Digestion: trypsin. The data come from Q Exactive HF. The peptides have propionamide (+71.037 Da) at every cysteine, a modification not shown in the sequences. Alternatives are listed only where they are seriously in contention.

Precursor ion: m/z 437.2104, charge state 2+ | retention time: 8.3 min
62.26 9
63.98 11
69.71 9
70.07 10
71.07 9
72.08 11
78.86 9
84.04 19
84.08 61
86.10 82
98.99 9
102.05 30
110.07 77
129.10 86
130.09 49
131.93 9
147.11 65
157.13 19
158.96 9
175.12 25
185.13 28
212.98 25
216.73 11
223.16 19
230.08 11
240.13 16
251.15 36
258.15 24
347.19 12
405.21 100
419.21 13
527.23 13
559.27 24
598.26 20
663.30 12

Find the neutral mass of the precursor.
Result 872.406 Da; calc: (m/z − 1.00728) × 2.

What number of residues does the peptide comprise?
Peptide length = 7 residues.

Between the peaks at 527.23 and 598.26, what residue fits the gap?
Here the gap is 71.03, a match for alanine (A) with its residue mass of 71.04.

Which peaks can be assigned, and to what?
imm. E-H2O 84.04
imm. K-NH3 84.08
imm. L/I 86.10
imm. E 102.05
imm. H 110.07
y1-H2O 129.10
y1-NH3 130.09
y1 147.11
a2 223.16
b2 251.15
y2-H2O 258.15
y3 347.19
precursor-CH4SO^2+ 405.21
b4 527.23
y5-CH4SO 559.27
b5 598.26
b6-CH4SO 663.30

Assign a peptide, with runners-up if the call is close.
HLM(ox)EAEK (confidence 0.90)

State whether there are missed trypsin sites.
No missed sites.

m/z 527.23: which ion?
m/z 527.23 is identified as b4, representing the first 4 residues (HLME), charge 1+.

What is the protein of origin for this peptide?
Solute carrier family 12 member 6 (SLC12A6, F1N2X1), residues 816 to 822.

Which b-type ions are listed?
b2, b4 and b5.